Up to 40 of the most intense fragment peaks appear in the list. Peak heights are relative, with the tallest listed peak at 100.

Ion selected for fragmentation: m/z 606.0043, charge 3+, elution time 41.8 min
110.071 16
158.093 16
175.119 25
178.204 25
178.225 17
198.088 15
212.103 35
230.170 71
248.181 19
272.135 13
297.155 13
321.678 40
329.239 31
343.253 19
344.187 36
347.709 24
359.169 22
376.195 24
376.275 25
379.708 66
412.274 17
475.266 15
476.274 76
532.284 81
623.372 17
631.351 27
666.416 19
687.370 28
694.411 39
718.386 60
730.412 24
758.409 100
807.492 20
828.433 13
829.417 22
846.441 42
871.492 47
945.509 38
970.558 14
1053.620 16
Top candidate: (+229.16)-VM(+15.99)PNAIVQSVGVSGGR (confidence 0.99)
Error: +1.9 ppm; Matched intensity: 72%; Cleavages seen: 12 of 15
Fragment matches:
158.09,y1-NH3
175.12,y1
212.10,int. PN
230.17,tag ion
272.14,y3-NH3
329.24,b1
359.17,y4-NH3
376.20,y4
412.27,b2-CH4SO
475.27,y5
476.27,b2
532.28,y6
623.37,b4-CH4SO
631.35,y7
687.37,b4
694.41,b5-CH4SO
718.39,y8
730.41,a5
758.41,b5
807.49,b6-CH4SO
828.43,y9-H2O
829.42,y9-NH3
846.44,y9
871.49,b6
945.51,y10
970.56,b7

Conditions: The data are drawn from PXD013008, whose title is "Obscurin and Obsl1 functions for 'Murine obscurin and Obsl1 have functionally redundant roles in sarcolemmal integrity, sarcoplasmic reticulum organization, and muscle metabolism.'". The analysed material came from Mus musculus. Experimental condition: run type: fraction series; material: soleus muscle. The proteins were cleaved with trypsin. Data were collected with HCD fragmentation on LTQ Orbitrap Elite.